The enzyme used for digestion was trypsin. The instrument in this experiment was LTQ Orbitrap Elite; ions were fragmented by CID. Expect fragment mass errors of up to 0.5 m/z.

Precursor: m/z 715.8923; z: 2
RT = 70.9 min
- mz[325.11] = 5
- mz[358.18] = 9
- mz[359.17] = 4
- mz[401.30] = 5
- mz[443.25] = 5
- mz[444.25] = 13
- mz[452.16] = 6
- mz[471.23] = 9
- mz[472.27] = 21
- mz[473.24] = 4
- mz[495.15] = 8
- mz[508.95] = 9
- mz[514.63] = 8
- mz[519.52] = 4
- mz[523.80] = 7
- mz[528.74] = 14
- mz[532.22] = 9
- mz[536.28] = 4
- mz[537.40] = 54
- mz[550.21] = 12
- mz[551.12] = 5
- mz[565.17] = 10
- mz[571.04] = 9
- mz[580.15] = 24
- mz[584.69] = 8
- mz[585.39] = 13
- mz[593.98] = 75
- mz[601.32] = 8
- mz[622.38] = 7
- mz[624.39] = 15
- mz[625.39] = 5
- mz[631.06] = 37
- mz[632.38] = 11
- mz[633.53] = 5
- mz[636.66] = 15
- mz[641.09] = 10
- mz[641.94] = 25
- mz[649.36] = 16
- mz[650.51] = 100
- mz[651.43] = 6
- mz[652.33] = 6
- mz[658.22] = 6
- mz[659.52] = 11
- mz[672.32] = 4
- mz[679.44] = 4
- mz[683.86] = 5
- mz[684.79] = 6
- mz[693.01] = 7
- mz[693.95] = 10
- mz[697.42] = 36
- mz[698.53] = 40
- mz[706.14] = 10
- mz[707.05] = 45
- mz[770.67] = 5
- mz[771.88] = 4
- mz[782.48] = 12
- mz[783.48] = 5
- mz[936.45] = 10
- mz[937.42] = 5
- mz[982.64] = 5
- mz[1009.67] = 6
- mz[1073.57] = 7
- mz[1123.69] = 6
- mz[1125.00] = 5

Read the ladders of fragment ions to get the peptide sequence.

The 2+ precursor ion, m/z 715.8923, has neutral mass 1429.770 Da.

y series (read from the C-terminus; start 19.018, water plus a proton):
y? 358.18: +339.16 = a gap, left open
y? 624.39: +266.21 = possibly E + H (order not shown)
y? 782.48: +158.09 = possibly A + S, or G + T (order not shown)
y? 1009.67: +227.19 = possibly A + R, or K/Q + V, or L/I + N (order not shown)
y? 1123.69: +114.02 = N
Subtracting the last y ion from MH+: 307.09 = possibly C(+57.02) + F, or C(+57.02) + M(+15.99) (order not shown)

b series (read from the N-terminus; start 1.007, a proton):
b? 536.28: +535.27 = a gap, left open
b? 649.36: +113.08 = L/I
b? 936.45: +287.09 = possibly M + R, or T + W (order not shown)
b? 1073.57: +137.12 = H
Step from the last b ion to MH+ less water: 339.20 = a gap, left open

Joining the ladders at b 536.28 and y 1009.67: 114.17 = N
Joining the ladders at b 936.45 and y 624.39: 129.06 = E

These singly charged ions give only part of the sequence: [307.09 Da]NNL[158.09 Da]EH[339.16 Da]. I and L are not distinguished.

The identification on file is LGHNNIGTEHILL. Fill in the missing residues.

307.09 Da is LGH, whose residues add up to 307.164.
158.09 Da is GT, whose residues add up to 158.069.
339.16 Da is ILL, whose residues add up to 339.252.
Calculated mass 1429.768 Da; observed 1429.770 Da.

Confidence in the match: near certain
Annotation:
358.18,y3
624.39,y5
782.48,y7
1009.67,y9
1123.69,y10
631.06,y11++
659.52,y12++
536.28,b5
649.36,b6
936.45,b9
1073.57,b10
537.40,b10++
593.98,b11++
632.38,b6-NH3
650.51,b12++ or y12-H2O++
707.05,parent-H2O++
625.39,y5 M+1
633.53,b6-NH3 M+1
783.48,y7 M+1
937.42,b9 M+1